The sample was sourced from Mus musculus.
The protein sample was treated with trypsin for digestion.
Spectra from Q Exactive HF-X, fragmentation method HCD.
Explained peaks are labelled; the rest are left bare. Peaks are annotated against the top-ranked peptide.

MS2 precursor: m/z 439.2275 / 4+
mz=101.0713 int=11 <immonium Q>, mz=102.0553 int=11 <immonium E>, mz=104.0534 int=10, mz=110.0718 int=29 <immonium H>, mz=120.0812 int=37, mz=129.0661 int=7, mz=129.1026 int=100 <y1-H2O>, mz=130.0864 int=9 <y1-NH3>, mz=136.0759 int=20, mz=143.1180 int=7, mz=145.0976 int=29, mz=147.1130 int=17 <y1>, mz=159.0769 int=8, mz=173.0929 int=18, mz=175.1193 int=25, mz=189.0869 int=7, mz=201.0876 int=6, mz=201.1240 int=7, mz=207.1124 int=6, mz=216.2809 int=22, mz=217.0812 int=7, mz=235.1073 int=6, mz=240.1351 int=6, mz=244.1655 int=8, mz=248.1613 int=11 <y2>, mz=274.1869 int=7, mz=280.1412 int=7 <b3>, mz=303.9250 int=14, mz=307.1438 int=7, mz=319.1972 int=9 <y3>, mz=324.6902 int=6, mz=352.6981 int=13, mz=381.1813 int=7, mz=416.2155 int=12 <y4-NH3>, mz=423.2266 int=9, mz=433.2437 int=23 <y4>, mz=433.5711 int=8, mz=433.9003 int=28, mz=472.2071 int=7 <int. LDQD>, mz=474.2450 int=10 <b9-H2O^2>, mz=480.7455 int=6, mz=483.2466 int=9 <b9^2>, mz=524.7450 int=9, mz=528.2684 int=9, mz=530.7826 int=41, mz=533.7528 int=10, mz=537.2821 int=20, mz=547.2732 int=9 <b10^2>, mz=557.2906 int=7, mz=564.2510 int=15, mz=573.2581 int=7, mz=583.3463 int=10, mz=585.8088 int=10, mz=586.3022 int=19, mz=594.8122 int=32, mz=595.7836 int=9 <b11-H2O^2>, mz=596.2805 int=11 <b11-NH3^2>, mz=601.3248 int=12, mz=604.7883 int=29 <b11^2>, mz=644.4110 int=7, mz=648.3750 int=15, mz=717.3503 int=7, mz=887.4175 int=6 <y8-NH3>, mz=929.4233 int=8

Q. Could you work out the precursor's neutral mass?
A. From (m/z − 1.00728) × 4 we get 1752.881 Da.

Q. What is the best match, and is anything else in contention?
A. AAHTAERLDQDINATK [0.99]